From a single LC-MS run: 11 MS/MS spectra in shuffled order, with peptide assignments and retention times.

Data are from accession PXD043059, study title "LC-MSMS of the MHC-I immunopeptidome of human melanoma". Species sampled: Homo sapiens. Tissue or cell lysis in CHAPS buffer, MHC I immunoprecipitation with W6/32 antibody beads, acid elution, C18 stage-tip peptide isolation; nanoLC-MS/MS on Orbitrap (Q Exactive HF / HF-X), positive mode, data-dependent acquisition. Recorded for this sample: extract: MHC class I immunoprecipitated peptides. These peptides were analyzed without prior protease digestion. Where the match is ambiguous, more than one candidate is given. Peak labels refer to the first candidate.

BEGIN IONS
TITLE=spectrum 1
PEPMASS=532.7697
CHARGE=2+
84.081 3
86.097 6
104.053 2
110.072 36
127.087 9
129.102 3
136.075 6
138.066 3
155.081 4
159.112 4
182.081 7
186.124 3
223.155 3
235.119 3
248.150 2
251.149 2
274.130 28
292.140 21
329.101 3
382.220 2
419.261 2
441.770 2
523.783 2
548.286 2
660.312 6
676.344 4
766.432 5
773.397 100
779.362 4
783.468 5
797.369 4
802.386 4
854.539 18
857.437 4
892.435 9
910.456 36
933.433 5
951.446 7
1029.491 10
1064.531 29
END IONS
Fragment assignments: L/I immonium (86.097) | M immonium (104.053) | H immonium (110.072) | a2 (127.087) | b2 (155.081) | internal PH (235.119) | b3-H2O (274.130) | b3 (292.140) | internal PQR (382.220) | y4 (548.286) | y5 (676.344) | y6 (773.397) | y7 (910.456) | b8 (933.433) | precursor (1064.531)
Proposed peptide: GPHPQREML (prob. 0.99)
Retention time: 36.4 min

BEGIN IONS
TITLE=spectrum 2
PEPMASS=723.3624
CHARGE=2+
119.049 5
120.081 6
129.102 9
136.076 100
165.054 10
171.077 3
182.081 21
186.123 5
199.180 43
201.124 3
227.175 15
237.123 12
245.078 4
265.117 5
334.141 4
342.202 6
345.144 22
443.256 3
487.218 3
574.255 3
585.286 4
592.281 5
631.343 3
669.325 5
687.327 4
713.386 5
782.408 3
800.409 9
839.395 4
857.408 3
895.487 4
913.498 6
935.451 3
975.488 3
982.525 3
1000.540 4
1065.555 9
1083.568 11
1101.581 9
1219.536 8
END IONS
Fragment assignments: Y immonium (136.076) | y1 (182.081) | a2 (199.180) | internal SL (201.124) | b2 (227.175) | internal TY-CO (237.123) | internal DE (245.078) | internal TY (265.117) | b3 (342.202) | y2 (345.144) | internal DENK (487.218) | b5 (585.286) | b6 (713.386) | b7-H2O (782.408) | b7 (800.409) | b8-H2O (895.487) | b8 (913.498) | y8 (975.488) | b9-H2O (982.525) | b9 (1000.540) | b10-H2O (1083.568) | b10 (1101.581) | y10 (1219.536)
Proposed peptide: LLDENKSLSTYY (prob. 0.99)
Retention time: 70.3 min

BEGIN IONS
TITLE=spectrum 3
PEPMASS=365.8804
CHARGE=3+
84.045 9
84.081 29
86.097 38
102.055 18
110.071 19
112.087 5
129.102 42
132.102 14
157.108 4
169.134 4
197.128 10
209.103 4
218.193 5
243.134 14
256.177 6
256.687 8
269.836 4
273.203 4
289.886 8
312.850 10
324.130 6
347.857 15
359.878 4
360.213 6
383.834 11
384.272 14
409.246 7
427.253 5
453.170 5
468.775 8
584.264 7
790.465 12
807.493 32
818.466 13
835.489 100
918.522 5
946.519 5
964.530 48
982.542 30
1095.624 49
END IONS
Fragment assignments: E-H2O immonium (84.045) | K-NH3 immonium (84.081) | L/I immonium (86.097) | E immonium (102.055) | H immonium (110.071) | R-NH3 immonium (112.087) | y1 (132.102) | internal AH (209.103) | y2-H2O (243.134) | b2 (256.177) | b4^2+ (256.687) | internal DAH (324.130) | precursor-H2O^3+ (359.878) | b3 (384.272) | b7-H2O^2+ (409.246) | internal DAHE (453.170) | y5 (584.264) | a7 (807.493) | b7-NH3 (818.466) | b7 (835.489) | b8-H2O (946.519) | b8 (964.530) | precursor (1095.624)
Proposed peptide: RVKKDAHEL (prob. 0.99)
Retention time: 14.6 min

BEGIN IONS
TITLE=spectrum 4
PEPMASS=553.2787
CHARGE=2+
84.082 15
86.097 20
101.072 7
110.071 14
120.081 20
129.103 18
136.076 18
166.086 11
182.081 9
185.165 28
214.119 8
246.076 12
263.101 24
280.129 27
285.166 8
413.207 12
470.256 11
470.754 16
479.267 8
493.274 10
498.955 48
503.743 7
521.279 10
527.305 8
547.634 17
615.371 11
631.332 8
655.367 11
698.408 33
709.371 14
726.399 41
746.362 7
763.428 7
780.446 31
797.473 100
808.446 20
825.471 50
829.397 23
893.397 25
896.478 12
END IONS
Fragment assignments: L/I immonium (86.097) | H immonium (110.071) | Y immonium (136.076) | y1 (182.081) | a2 (185.165) | b7^2+ (413.207) | y8^2+ (503.743) | precursor-CH4SO^2+ (521.279) | b5 (631.332) | y6 (746.362) | y7-CH4SO (829.397) | y7 (893.397)
Proposed peptide: VIM(+15.99)DRHGVY (prob. 0.99)
Another precursor seems to contribute: RQKNQAVNF (2+), giving y1 (166.086) | y2 (280.129) | b2 (285.166) | b4 (527.305) | b5 (655.367) | b6 (726.399) | b7 (825.471)
Retention time: 34.0 min

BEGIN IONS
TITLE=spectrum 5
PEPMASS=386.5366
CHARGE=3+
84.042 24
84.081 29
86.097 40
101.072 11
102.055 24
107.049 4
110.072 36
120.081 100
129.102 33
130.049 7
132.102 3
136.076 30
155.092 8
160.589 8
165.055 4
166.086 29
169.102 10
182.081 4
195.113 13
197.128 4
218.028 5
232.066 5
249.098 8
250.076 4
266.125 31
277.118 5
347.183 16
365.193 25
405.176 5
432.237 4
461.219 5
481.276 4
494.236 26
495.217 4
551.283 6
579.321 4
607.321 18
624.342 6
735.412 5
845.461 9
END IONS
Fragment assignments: K-NH3 immonium (84.081) | L/I immonium (86.097) | Q immonium (101.072) | E immonium (102.055) | H immonium (110.072) | F immonium (120.081) | y1 (166.086) | b2-NH3 (249.098) | b2 (266.125) | y2-H2O (277.118) | b3-H2O (347.183) | b3 (365.193) | y3-H2O (405.176) | b7^2+ (432.237) | b4 (494.236) | y4 (551.283) | a5 (579.321) | b5 (607.321) | b6 (735.412) | b7-H2O (845.461)
Proposed peptide: HQVEIKQEF (prob. 0.99)
Retention time: 47.2 min

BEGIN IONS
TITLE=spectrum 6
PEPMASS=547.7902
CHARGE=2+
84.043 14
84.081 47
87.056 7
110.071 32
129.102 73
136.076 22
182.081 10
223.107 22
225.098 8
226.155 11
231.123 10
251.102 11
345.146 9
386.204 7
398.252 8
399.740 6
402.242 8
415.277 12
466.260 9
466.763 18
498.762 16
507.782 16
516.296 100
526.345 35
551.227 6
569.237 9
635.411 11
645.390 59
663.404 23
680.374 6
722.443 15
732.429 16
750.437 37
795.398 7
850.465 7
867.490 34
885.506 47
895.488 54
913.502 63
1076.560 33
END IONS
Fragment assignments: K-NH3 immonium (84.081) | H immonium (110.071) | Y immonium (136.076) | y1 (182.081) | internal SY-CO (223.107) | internal HS (225.098) | internal SY (251.102) | y2 (345.146) | b3 (398.252) | b4 (526.345) | y4-H2O (551.227) | y4 (569.237) | a5 (635.411) | b5-H2O (645.390) | b5 (663.404) | a6 (722.443) | b6-H2O (732.429) | b6 (750.437) | a7 (885.506) | b7-H2O (895.488) | b7 (913.502)
Proposed peptide: RQLKHSYY (prob. 0.99)
Retention time: 23.8 min

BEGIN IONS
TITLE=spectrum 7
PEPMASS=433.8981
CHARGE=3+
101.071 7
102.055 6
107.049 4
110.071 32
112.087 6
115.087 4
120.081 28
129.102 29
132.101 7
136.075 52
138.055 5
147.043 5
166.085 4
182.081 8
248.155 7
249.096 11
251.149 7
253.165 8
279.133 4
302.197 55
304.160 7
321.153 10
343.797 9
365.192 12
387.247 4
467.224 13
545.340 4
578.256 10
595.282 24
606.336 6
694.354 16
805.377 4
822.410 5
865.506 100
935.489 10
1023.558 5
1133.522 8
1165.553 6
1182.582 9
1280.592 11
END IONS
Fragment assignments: Q immonium (101.071) | E immonium (102.055) | H immonium (110.071) | R-NH3 immonium (112.087) | Y immonium (136.075) | y1 (182.081) | y2-NH3 (321.153) | b3 (365.192) | y3 (467.224) | y4-NH3 (578.256) | y4 (595.282) | b5 (606.336) | y5 (694.354) | y6-NH3 (805.377) | y6 (822.410) | y7 (935.489)
Proposed peptide: VQHLQVQERY (prob. 0.99)
Retention time: 43.0 min

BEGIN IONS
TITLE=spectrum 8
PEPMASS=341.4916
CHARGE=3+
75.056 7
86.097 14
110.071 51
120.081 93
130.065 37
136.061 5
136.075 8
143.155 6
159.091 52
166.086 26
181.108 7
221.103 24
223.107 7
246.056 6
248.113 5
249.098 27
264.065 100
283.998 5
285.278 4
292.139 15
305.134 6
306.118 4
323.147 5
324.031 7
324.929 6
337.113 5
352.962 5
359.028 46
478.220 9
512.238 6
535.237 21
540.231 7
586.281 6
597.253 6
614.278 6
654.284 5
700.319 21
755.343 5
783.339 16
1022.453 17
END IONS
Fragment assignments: H immonium (110.071) | F immonium (120.081) | W immonium (159.091) | y1 (166.086) | y2 (223.107) | internal HPG (292.139) | b3-H2O (305.134) | b3-NH3 (306.118) | b3 (323.147) | internal PGHW (478.220) | internal PGHWG (535.237) | a6 (586.281) | b6-NH3 (597.253) | b6 (614.278) | y6 (700.319) | b7-NH3 (783.339) | precursor (1022.453)
Proposed peptide: GQHPGHWGF (prob. 0.99)
Retention time: 51.3 min

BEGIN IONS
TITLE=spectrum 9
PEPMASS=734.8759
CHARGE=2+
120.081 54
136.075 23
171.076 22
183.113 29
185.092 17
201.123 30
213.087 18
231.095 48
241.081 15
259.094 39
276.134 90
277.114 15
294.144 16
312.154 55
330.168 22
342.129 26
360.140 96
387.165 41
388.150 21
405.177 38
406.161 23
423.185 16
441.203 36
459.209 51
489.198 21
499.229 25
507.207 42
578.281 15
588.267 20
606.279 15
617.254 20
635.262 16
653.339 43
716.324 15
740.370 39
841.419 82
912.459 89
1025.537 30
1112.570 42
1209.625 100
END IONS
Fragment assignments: F immonium (120.081) | Y immonium (136.075) | b2-H2O (171.076) | y5 (653.339) | y6 (740.370) | y7 (841.419) | y8 (912.459) | y9 (1025.537) | y10 (1112.570) | y11 (1209.625)
Proposed peptide: TSAPSLATSPAFRY (prob. 0.99)
Retention time: 75.3 min

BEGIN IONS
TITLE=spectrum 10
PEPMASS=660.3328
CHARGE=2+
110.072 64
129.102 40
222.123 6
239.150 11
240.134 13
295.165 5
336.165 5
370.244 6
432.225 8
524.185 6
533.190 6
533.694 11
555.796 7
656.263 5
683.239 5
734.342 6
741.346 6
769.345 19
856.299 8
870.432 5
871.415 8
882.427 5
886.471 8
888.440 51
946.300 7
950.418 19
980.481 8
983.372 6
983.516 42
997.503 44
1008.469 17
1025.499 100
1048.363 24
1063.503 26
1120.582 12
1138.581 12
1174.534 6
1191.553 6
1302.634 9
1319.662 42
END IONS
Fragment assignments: H immonium (110.072) | b2-H2O (239.150) | b2-NH3 (240.134) | y2 (295.165) | b3 (370.244) | y3 (432.225) | y6 (734.342) | b8-H2O (870.432) | b8-NH3 (871.415) | b8 (888.440) | y8 (950.418) | a9 (997.503) | b9-NH3 (1008.469) | b9 (1025.499) | y9 (1063.503) | b10-H2O (1120.582) | b10 (1138.581) | y10-NH3 (1174.534) | y10 (1191.553) | precursor (1319.662)
Proposed peptide: KQISESTNHIY (prob. 0.99)
Retention time: 37.8 min

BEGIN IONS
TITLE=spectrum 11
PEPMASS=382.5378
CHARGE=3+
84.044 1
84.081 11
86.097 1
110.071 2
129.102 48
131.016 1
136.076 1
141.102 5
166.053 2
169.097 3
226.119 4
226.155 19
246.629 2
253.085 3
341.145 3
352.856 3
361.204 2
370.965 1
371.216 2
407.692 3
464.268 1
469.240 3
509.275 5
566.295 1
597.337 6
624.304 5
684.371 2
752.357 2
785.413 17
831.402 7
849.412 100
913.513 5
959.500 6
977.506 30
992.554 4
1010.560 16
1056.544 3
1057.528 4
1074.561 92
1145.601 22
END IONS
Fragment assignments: Q-NH3 immonium (84.044) | K-NH3 immonium (84.081) | a2 (141.102) | y1 (166.053) | b2 (169.097) | internal PQ (226.119) | internal PK (226.155) | y4-NH3^2+ (246.629) | y2 (253.085) | internal PQD (341.145) | precursor-CH4SO^3+ (361.204) | internal KPQD (469.240) | y4 (509.275) | internal PKPQD (566.295) | internal PQDKK (597.337) | y5 (624.304) | internal PQDKKS (684.371) | y6 (752.357) | y7-CH4SO (785.413) | y7-H2O (831.402) | y7 (849.412) | y8-CH4SO (913.513) | y8-H2O (959.500) | y8 (977.506) | y9-CH4SO (1010.560) | y9-H2O (1056.544) | y9-NH3 (1057.528) | y9 (1074.561) | precursor (1145.601)
Proposed peptide: APKPQDKKSM(+15.99) (prob. 0.99)
Retention time: 10.7 min